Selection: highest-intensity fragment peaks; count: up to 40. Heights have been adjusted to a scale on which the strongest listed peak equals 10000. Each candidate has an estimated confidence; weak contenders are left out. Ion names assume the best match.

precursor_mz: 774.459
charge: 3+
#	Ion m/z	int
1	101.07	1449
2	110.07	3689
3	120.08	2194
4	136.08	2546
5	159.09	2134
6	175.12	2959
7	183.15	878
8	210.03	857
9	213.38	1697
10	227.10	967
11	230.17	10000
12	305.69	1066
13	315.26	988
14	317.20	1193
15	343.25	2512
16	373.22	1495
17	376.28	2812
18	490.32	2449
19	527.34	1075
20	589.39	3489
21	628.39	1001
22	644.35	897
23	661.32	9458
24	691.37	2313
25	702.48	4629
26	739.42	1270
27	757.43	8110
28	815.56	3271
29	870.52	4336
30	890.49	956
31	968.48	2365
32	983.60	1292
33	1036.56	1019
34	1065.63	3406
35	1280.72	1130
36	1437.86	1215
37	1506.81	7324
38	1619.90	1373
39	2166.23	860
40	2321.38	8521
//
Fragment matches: 175.12 is y1, 1065.63 is y7, 1280.72 is y9, 1506.81 is y11, 1619.90 is y12, 343.25 is b1, 490.32 is b2, 589.39 is b3, 702.48 is b4, 815.56 is b5, 315.26 is a1, 101.07 is imm(Q), 120.08 is imm(F), 136.08 is imm(Y), 230.17 is cleaved tag
Shortlist:
* (tmt)-LFVLLPEQSPVSYSK(tmt)R (99%)
Modified residues: a TMT 6/10/11-plex tag on the N-terminus and a TMT 6/10/11-plex tag on K15; Molecular formula: C103[13C]8H179N23[15N]2O28; Monoisotopic mass: 2320.3560 Da; Share of listed intensity explained: 45%; Backbone bonds with an ion: 8 of 15; Source protein: Ubiquitin carboxyl-terminal hydrolase 47 (USP47, Q96K76); Measured neutral mass: 2320.355 Da; Residues whose order the peaks leave open: P6-E7, Q8-S9, P10-K15

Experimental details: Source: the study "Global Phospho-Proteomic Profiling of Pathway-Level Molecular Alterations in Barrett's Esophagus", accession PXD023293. Sample origin: Homo sapiens. Experimental condition: material: esophageal biopsy; multiplexed: Barrett's esophagus, paired adjacent normal and non-Barrett's control biopsies. The digesting enzyme was trypsin. The spectra were recorded on Q Exactive HF-X. Where isotope peaks gave a fragment's charge, it was converted to its singly charged m/z.